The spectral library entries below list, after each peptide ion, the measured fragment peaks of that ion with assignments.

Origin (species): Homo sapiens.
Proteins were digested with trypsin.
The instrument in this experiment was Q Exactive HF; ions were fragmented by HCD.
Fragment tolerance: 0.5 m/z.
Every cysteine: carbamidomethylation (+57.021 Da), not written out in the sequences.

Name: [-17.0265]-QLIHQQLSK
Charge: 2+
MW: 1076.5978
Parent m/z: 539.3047
|m/z|intensity|label|
|---:|---:|---:|
|129.10|0.96|y1-H2O|
|130.06|0.56||
|136.17|1.00||
|147.09|0.64|y1|
|149.11|0.35||
|175.15|0.34||
|185.10|0.32||
|197.19|0.36|a2|
|199.15|0.54||
|215.12|0.60||
|216.14|0.31||
|225.18|0.71|b2|
|226.20|0.34||
|234.14|0.39|y2|
|244.19|0.42||
|249.22|0.60||
|252.12|0.32||
|253.15|0.35||
|256.07|0.32||
|282.03|0.46||
|283.08|0.56||
|284.12|0.48||
|299.11|0.33||
|300.07|0.53||
|301.13|0.86||
|302.06|0.46||
|324.26|0.64||
|370.67|0.81|y6 2+|
|418.05|0.71||
|454.20|0.38||
|475.30|0.50|y4|
|569.35|0.63||
|570.37|0.71||
|603.32|0.56|y5|
|620.40|0.35||
|731.38|0.55|b6|
|741.35|0.39||
|800.47|0.31||
|833.40|0.32||
|834.39|0.35||
END
P(correct): 99%